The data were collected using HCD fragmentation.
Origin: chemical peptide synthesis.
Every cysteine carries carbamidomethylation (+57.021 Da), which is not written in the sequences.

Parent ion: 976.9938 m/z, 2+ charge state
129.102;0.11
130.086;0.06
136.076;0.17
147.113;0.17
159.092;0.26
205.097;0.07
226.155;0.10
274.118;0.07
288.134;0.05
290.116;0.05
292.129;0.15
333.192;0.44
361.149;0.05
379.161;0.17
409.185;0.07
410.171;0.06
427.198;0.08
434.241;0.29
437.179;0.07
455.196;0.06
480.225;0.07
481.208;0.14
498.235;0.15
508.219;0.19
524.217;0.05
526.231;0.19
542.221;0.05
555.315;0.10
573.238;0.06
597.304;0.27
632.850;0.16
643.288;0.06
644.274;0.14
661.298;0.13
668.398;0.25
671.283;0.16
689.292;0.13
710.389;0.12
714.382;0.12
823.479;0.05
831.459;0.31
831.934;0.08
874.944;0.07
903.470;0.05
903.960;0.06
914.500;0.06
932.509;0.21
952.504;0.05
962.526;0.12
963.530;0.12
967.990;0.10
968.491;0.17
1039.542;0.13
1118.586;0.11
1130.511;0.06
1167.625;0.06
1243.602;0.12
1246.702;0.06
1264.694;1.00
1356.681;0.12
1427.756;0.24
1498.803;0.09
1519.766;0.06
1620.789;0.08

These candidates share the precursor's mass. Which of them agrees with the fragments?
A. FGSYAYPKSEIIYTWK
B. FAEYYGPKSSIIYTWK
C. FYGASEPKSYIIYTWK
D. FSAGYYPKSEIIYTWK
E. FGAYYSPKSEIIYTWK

Selected: A, FGSYAYPKSEIIYTWK.

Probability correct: 0.99
Annotation: 129.102 -> y1-H2O, 130.086 -> y1-NH3, 136.076 -> imm(Y), 147.113 -> y1, 159.092 -> imm(W), 205.097 -> b2, 226.155 -> int PK, 274.118 -> b3-H2O, 288.134 -> int TW, 292.129 -> b3, 333.192 -> y2, 379.161 -> int GSYA, 427.198 -> a4, 434.241 -> y3, 437.179 -> b4-H2O, 455.196 -> b4, 498.235 -> a5, 508.219 -> b5-H2O, 526.231 -> b5, 555.315 -> int PKSEI, 597.304 -> y4, 632.850 -> y10 2+, 661.298 -> a6, 668.398 -> int PKSEII, 671.283 -> b6-H2O, 689.292 -> b6, 710.389 -> y5, 714.382 -> y11 2+, 823.479 -> y6, 874.944 -> y14 2+, 903.470 -> y15 2+, 952.504 -> y7, 967.990 -> prec-H2O 2+, 968.491 -> prec-NH3 2+, 1039.542 -> y8, 1130.511 -> b10, 1243.602 -> b11, 1264.694 -> y10, 1356.681 -> b12, 1427.756 -> y11, 1498.803 -> y12, 1519.766 -> b13, 1620.789 -> b14